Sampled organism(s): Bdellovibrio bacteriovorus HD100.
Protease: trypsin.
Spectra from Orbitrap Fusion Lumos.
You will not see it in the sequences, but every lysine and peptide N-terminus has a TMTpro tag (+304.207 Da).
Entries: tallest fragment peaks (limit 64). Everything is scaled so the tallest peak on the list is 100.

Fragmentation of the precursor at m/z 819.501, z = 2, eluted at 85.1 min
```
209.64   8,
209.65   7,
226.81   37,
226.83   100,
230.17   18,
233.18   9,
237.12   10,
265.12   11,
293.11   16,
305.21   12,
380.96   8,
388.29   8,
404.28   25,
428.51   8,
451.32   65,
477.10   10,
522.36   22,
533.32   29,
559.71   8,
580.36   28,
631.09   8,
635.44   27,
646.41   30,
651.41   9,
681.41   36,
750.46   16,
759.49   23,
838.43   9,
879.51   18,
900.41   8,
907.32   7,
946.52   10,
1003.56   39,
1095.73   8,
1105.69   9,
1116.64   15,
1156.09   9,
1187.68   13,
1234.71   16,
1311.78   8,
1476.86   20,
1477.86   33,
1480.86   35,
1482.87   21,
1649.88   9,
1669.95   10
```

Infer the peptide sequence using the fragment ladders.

Charge 2+ and m/z 819.501 put the neutral mass of the precursor at 1636.987 Da.

y ions, from the C-terminus, starting at water plus a proton (19.018):
y1 451.32: +432.30 = K(+304.21)
y2 522.36: +71.04 = A
y3 635.44: +113.08 = L/I
y4 750.46: +115.02 = D
y5 879.51: +129.05 = E
y7 1105.69: +226.18 = a gap consistent with L/I + L/I
Intact peptide (MH+) less the final y ion: 532.30 = a gap, perhaps D + L/I, or E + V, or M + P, or N + N, after taking off the terminal +304.21

Stepping through the b ions from the N-terminus, beginning from a proton (1.007):
b1 404.28: +403.27 = V with the terminal +304.21
b2 533.32: +129.04 = E
b3 646.41: +113.09 = L/I
b4 759.49: +113.08 = L/I
b6 1003.56: +244.07 = a gap, perhaps D + E, or M(+15.99) + P
b7 1116.64: +113.08 = L/I
b8 1187.68: +71.04 = A
(MH+ - H2O) less the final b ion: 432.30 = K(+304.21)

VELIEDLAK, calculated mass 1636.990 Da, is the peptide that was matched. The steps do not tell L from I, so the letters chosen there are not shown by the ladders.

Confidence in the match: firm, 99%
Annotated peaks: {"451.32": "y1", "1003.56": "b6", "646.41": "b3", "533.32": "b2", "635.44": "y3", "404.28": "b1", "759.49": "b4", "522.36": "y2", "879.51": "y5", "750.46": "y4", "1234.71": "y8", "1116.64": "b7", "1187.68": "b8", "305.21": "tag ion", "1105.69": "y7"}